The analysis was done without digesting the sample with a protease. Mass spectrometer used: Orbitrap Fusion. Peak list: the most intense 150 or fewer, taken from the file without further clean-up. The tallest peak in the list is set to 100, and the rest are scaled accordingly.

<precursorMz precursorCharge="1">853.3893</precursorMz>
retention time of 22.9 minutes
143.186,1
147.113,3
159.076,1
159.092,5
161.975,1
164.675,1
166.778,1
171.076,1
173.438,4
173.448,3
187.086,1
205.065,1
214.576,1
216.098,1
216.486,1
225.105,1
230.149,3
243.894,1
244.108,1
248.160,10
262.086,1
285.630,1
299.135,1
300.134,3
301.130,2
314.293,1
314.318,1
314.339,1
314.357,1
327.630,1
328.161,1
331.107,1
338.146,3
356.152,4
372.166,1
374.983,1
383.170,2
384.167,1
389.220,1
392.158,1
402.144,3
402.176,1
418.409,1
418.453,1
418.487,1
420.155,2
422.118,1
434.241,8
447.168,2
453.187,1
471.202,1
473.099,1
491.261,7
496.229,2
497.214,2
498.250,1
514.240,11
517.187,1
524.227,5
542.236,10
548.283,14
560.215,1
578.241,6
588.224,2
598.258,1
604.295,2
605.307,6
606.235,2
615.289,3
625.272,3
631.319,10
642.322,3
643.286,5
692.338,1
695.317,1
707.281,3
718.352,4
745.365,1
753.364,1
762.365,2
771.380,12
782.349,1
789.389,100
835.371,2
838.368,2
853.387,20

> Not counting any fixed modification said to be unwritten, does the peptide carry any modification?
Yes, the peptide bears oxidation on M3.

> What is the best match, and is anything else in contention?
ASM[Oxidation]GGWTK
Estimated probability: 99%
Other possibilities: n/a

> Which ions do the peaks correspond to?
789.389 prec-CH4SO, 853.387 prec, 548.283 y5, 542.236 b6-CH4SO, 631.319 y6-CH4SO, 248.160 y2, 434.241 y3, 491.261 y4, 578.241 a6, 643.286 b7-CH4SO, 159.092 W immonium, 718.352 y7-CH4SO, 230.149 y2-H2O, 147.113 y1, 707.281 b7, 402.144 b5-H2O, 588.224 b6-H2O, 420.155 b5, 835.371 prec-H2O, 301.130 internal-GGW, 606.235 b6, 782.349 y7, 402.176 internal-GGWT, 695.317 y6, 159.076 b2, 262.086 internal-M[Oxidation]GG, 299.135 b4-CH4SO, 392.158 a5

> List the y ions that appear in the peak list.
y1, y2, y3, y4, y5, y6 and y7.